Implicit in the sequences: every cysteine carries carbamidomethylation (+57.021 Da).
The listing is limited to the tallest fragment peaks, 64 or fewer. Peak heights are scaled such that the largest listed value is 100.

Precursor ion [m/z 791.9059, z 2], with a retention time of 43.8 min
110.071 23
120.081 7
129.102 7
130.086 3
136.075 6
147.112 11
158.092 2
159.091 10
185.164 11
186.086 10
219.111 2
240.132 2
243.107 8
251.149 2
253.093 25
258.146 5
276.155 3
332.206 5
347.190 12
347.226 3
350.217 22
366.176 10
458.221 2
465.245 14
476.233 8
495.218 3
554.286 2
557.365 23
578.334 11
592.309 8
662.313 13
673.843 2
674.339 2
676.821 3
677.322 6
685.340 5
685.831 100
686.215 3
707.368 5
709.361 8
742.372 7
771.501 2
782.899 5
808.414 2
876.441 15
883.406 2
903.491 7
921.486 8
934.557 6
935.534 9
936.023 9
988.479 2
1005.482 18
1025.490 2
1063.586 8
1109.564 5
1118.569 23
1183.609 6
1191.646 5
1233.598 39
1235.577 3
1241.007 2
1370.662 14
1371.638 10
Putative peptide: VIHDIETLWQ(+0.98)AEK - 99%
Mods: deamidation on Q10
Precursor mass error: -4.2 ppm
Bond coverage: 12 of 12
Source protein: Peroxisome proliferator-activated receptor delta (PPARD, Q03181)
Residues: 212-224
Taxon: Homo sapiens
Neutral mass: 1581.797 Da
Ions assigned:
imm. H	110.071
y1-H2O	129.102
y1-NH3	130.086
y1	147.112
imm. W	159.091
a2	185.164
int(IH)	251.149
int(HD)	253.093
y2-H2O	258.146
y2	276.155
b3-H2O	332.206
y3	347.190
b3	350.217
int(IHD)	366.176
y4-H2O	458.221
b4	465.245
y4	476.233
int(HDIE)	495.218
b9++	554.286
b5	578.334
y5	662.313
y11-H2O++	676.821
y11-NH3++	677.322
y11++	685.831
b6	707.368
y12++	742.372
p-H2O++	782.899
b7	808.414
y7	876.441
b8-H2O	903.491
b8	921.486
y8	1005.482
y9	1118.569
y10	1233.598
y11	1370.662

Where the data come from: Source species: Homo sapiens. Fragmentation technique: HCD.